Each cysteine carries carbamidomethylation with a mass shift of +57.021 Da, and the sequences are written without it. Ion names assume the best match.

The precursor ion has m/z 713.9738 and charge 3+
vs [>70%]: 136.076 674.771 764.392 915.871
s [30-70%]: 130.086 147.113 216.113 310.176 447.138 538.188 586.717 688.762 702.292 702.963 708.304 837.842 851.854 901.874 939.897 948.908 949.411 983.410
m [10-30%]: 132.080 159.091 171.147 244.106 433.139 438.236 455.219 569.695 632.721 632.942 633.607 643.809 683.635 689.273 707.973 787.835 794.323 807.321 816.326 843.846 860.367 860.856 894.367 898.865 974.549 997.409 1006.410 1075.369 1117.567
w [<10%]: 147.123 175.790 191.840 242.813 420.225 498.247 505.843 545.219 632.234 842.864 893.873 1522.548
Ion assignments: {"y1": 147.113, "y2": 310.176, "y3": 438.236, "y7": 764.392, "y13++": 787.835, "y16++": 948.908, "y16+++": 632.942, "b2": 244.106, "b7++": 447.138, "b11++": 688.762, "b14++": 816.326, "b15++": 851.854, "b16++": 915.871, "b17++": 997.409, "y1-NH3": 130.086, "y3-H2O": 420.225, "y14-H2O++": 842.864, "y16-H2O++": 939.897, "b14-H2O++": 807.321, "a2": 216.113, "parent-H2O+++": 707.973, "parent-NH3+++": 708.304, "Y immonium": 136.076, "W immonium": 159.091, "y16++ M+1": 949.411}
Rank 1: GWGHQCELCPLPGTAQYK + a calcium ion in place of two protons (+37.947 Da) (site open)
Probability correct: 90%
Alternative assignments: none close
Source protein: Fibrillin-2 (FBN2, P35556)
Protein positions: 2417-2434
Neutral mass: 2138.900 Da

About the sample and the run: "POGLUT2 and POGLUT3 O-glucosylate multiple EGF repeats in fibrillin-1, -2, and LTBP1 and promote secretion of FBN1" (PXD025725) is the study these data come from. The sample comes from Homo sapiens. enzyme=trypsin. Note that the data were acquired on Q Exactive with HCD fragmentation.